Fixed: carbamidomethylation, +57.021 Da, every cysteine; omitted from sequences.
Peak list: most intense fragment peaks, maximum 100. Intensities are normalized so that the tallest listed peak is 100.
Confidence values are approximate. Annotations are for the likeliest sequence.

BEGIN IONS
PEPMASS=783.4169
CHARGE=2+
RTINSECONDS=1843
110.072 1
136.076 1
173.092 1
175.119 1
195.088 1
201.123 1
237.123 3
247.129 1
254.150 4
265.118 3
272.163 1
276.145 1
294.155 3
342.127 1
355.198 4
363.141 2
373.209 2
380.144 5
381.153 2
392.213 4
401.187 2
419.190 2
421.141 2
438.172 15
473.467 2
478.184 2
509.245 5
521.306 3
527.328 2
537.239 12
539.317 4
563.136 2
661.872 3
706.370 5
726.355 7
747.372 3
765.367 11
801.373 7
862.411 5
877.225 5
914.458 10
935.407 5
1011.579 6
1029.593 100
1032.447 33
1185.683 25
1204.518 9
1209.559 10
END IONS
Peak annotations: y4 at 392.213 | y7 at 706.370 | y10 at 1029.593 | y12 at 1185.683 | y13 2+ at 661.872 | b3 at 381.153 | b4 at 438.172 | b5 at 537.239 | b7 at 747.372 | y10-H2O at 1011.579 | b3-H2O at 363.141 | b4-NH3 at 421.141 | a5 at 509.245 | internal HG at 195.088 | internal TV at 201.123 | internal GVP at 254.150 | internal HGV at 294.155 | internal PLINT at 539.317 | imm H at 110.072
Match: DQHGVPLINTVTGSK - near certain, 99%
Modified residues: none
Calculated monoisotopic mass: 1564.8209 Da
Precursor mass error: -1.1 ppm
Intensity explained: 58%
Cleavages seen: 7 of 14
Protein match: Small ribosomal subunit protein uS15 N-terminal domain-containing protein (CHLRE_07g331900v5, A8IGY1)
Location: 56-70
Organism: Chlamydomonas reinhardtii
Measured neutral mass: 1564.819 Da

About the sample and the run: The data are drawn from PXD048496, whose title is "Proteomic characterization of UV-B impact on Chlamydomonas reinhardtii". The sample analysed here came from Chlamydomonas reinhardtii. Recorded for this sample: material: cells, membrane-enriched pellet; treatment: control (UV-B blocked); time: 16 h; medium: High Salt Medium. For digestion, trypsin was used. These spectra were measured on Q Exactive HF.